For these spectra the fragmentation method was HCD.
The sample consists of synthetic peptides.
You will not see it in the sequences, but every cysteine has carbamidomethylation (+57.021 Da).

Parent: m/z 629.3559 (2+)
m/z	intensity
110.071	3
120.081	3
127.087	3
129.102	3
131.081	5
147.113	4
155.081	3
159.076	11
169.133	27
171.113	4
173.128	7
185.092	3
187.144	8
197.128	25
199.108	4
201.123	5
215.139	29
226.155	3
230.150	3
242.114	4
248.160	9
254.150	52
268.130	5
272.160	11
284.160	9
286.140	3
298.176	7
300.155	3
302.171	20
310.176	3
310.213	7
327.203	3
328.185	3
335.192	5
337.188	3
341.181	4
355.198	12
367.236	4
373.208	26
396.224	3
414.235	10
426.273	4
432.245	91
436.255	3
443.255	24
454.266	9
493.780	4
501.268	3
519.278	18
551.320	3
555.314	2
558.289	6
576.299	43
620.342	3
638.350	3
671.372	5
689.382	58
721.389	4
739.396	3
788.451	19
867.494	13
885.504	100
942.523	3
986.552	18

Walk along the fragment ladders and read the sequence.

Given a precursor m/z of 629.3559 and a charge of 2+, the neutral mass equals 1256.697 Da.

y series, reading in from the C-terminus, initial value water plus a proton (19.018):
y1 147.113: +128.095 = K
y2 248.160: +101.047 = T
y3 335.192: +87.032 = S
y4 432.245: +97.053 = P
y5 519.278: +87.033 = S
y6 576.299: +57.021 = G
y7 689.382: +113.083 = L/I
y8 788.451: +99.069 = V
y9 885.504: +97.053 = P
y10 986.552: +101.048 = T
Step from the last y ion to MH+: 271.15 = a gap of unknown composition

b ladder as read from the N-terminus, with a proton (1.007) as the base:
b2 159.076: +158.069 = possibly A + S, or G + T
b3 272.160: +113.084 = L/I
b4 373.208: +101.048 = T

That gives [158.069]LTPVLGSPSTK; these steps do not settle the rest. Each L may be isoleucine.

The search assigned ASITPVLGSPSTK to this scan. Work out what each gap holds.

- AS: calculated 158.069, observed 158.069
Whole peptide: calculated 1256.698 Da, measured 1256.697.

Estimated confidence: 99%
Fragment matches: {"y1-H2O": 129.10, "a2": 131.08, "y1": 147.11, "b2": 159.08, "internal PV-CO": 169.13, "internal LG": 171.11, "internal SI-CO": 173.13, "internal SP": 185.09, "internal IT-CO": 187.14, "internal PV": 197.13, "internal TP": 199.11, "internal SI": 201.12, "internal IT": 215.14, "y2-H2O": 230.15, "internal GSP": 242.11, "y2": 248.16, "b3-H2O": 254.15, "internal PST-H2O": 268.13, "b3": 272.16, "internal SIT-H2O": 284.16, "internal PST": 286.14, "internal TPV": 298.18, "internal SIT": 302.17, "internal PVL": 310.21, "y3": 335.19, "b4-H2O": 355.20, "internal PVLG": 367.24, "b4": 373.21, "y4-H2O": 414.24, "y4": 432.25, "y9++": 443.26, "internal PVLGS": 454.27, "y10++": 493.78, "y5-H2O": 501.27, "y5": 519.28, "b6-H2O": 551.32, "y6-H2O": 558.29, "y6": 576.30, "y7-H2O": 671.37, "y7": 689.38, "y8": 788.45, "y9-H2O": 867.49, "y9": 885.50, "y10": 986.55}